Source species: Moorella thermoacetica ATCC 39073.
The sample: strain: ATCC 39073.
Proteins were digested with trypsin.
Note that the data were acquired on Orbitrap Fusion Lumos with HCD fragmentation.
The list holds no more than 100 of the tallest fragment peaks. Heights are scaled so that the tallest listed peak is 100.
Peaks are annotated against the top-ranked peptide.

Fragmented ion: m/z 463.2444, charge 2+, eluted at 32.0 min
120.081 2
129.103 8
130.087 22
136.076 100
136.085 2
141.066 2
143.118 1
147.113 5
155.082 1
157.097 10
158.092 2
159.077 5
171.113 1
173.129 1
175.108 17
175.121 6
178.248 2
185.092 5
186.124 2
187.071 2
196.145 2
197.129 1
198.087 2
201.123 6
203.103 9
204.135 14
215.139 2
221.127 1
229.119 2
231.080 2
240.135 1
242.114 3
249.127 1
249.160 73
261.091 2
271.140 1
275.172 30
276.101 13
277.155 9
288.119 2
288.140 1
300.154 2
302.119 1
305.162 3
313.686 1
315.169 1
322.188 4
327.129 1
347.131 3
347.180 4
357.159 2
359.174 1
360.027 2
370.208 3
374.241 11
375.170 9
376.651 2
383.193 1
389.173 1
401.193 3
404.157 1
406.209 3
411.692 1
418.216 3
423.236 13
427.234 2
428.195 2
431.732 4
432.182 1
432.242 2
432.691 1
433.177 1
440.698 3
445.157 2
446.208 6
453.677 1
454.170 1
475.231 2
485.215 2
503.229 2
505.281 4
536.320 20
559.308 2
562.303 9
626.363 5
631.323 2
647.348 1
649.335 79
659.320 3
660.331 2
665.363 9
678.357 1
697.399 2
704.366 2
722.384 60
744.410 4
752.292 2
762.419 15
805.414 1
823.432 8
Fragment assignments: [(147.113, "y1 +K"), (204.135, "y2 +G"), (275.172, "y3 +A"), (374.241, "y4 +V"), (505.281, "y5 +M"), (562.303, "y6 +G"), (649.335, "y7 +S"), (762.419, "y8 +L"), (277.155, "b2 +YL"), (129.103, "y1-18"), (130.087, "y1-17"), (186.124, "y2-18"), (631.323, "y7-18"), (744.410, "y8-18"), (249.160, "a2"), (143.118, "VA-28 internal"), (171.113, "VA internal"), (173.129, "LS-28 internal"), (201.123, "LS internal"), (276.101, "SGM internal"), (288.140, "GMV internal"), (359.174, "GMVA internal"), (375.170, "SGMV internal"), (136.076, "Imm-Y")]
Best candidate: YLSGMVAGK
Posterior probability: 0.99
Observed mass: 924.474 Da
Order not fixed by the main ion series: none
Another precursor seems to contribute: TTGEITFR (2+), giving y1 175.121, b2 203.103, y2 322.188, y3 423.236, y4 536.320, y5 665.363, y6 722.384, y7 823.432